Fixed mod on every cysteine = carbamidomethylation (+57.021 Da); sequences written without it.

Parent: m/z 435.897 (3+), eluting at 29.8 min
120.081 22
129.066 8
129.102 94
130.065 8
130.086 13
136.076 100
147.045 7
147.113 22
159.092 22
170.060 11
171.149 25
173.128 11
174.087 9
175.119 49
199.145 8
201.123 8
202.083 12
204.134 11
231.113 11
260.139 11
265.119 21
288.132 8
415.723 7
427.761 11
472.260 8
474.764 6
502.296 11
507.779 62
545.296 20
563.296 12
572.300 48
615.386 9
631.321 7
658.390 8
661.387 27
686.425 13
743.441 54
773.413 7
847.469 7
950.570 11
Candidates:
* NSGVTWDTLKGK	99%
Mods: none | Elemental formula: C57H92N16O19 | Backbone bonds with an ion: 6 of 11 | Precursor neutral mass: 1304.669 Da
Ions assigned:
y1-H2O	129.10
y6	661.39
W immonium	159.09
y1	147.11
y1-NH3	130.09
b2	202.08
a3	231.11
y2	204.13
a2	174.09
y7	847.47
y7-NH3++	415.72
y8++	474.76

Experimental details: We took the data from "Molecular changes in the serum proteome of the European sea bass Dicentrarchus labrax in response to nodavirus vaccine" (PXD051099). Sample from Dicentrarchus labrax. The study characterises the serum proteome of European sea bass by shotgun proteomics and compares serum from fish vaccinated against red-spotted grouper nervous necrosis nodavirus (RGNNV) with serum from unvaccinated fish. The sample: material: blood serum. Cleaved with trypsin. Analysis was carried out on Orbitrap Exploris 480.